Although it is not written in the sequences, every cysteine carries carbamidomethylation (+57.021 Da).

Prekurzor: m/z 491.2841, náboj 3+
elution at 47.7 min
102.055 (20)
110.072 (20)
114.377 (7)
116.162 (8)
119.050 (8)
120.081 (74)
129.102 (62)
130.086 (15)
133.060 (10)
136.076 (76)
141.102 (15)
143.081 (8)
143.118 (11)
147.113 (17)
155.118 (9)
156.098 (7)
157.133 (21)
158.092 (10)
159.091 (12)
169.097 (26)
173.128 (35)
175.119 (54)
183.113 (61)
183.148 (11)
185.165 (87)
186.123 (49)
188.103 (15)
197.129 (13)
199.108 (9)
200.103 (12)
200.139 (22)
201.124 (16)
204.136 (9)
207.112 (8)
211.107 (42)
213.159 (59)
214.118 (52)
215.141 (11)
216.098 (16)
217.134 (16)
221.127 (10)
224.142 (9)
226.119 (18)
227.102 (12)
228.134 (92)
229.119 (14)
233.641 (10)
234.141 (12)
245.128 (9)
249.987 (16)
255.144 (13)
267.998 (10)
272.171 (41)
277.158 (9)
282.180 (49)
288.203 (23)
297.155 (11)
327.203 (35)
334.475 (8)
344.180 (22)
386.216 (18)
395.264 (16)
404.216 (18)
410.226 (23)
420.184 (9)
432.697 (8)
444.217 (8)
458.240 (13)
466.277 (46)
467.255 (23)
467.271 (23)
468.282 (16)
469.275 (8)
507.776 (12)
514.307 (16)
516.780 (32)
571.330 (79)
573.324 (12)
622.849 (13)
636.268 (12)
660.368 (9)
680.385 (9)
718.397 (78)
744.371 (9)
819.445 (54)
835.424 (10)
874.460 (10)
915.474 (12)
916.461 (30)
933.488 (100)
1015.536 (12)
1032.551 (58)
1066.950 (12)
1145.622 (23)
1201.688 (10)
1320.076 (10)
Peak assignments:
175.119 → y1+ +R
272.171 → y2+ +P
386.216 → y3+ +N
514.307 → y4+ +K
571.330 → y5+ +G
718.397 → y6+ +F
819.445 → y7+ +T
410.226 → y7++
933.488 → y8+ +N
467.255 → y8++
1032.551 → y9+ +V
516.780 → y9++
573.324 → y10++ +L
622.849 → y11++ +V
228.134 → b2+ +LN
327.203 → b3+ +V
158.092 → y1-NH3+
255.144 → y2-NH3+
915.474 → y8-H2O+
916.461 → y8-NH3+
458.240 → y8-H2O++
1015.536 → y9-NH3+
507.776 → y9-H2O++
211.107 → b2-NH3+
200.139 → a2+
185.165 → int VL-CO
186.123 → int GK
188.103 → int NT-CO
213.159 → int VL
214.118 → int NV
216.098 → int NT
420.184 → int NTFG
120.081 → immonium F
Possible identities:
1. LNVLVNTFGKNPR	firm, 99%
Molecular formula: C66H110N20O18
Calculated mass: 1470.8307 Da
Explained intensity: 54%
Precursor neutral mass: 1470.830 Da
Stretches of unproven order: L1-N2

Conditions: Protein cleavage by trypsin. Measured on Q Exactive (HCD).